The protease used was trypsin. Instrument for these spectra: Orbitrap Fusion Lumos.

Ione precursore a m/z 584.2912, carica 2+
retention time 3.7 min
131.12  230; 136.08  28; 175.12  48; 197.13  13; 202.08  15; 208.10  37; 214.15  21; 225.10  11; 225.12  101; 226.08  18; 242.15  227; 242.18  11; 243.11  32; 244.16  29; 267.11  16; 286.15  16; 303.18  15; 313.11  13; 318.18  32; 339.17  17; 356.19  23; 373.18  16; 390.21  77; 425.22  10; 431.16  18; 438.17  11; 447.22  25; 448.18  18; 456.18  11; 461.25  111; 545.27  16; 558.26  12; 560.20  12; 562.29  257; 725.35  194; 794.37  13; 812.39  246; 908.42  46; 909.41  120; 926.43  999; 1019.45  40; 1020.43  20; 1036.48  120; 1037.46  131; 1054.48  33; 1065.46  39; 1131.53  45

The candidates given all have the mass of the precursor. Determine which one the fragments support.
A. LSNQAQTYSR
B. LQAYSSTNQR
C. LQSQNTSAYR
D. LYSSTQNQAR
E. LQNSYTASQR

E (LQNSYTASQR). Compare the matched b and y ions: 4 for A, 5 for B, 4 for C, 3 for D and 11 for E.

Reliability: 99%
Ion assignments: 175.12 y1 +R | 303.18 y2 +Q | 390.21 y3 +S | 461.25 y4 +A | 562.29 y5 +T | 725.35 y6 +Y | 812.39 y7 +S | 926.43 y8 +N | 1054.48 y9 +Q | 242.15 b2 +LQ | 356.19 b3 +N | 286.15 y2-NH3 | 373.18 y3-NH3 | 545.27 y5-NH3 | 794.37 y7-H2O | 908.42 y8-H2O | 909.41 y8-NH3 | 1036.48 y9-H2O | 1037.46 y9-NH3 | 225.12 b2-NH3 | 339.17 b3-NH3 | 214.15 a2 | 202.08 internal NS | 243.11 internal QN | 136.08 immonium Y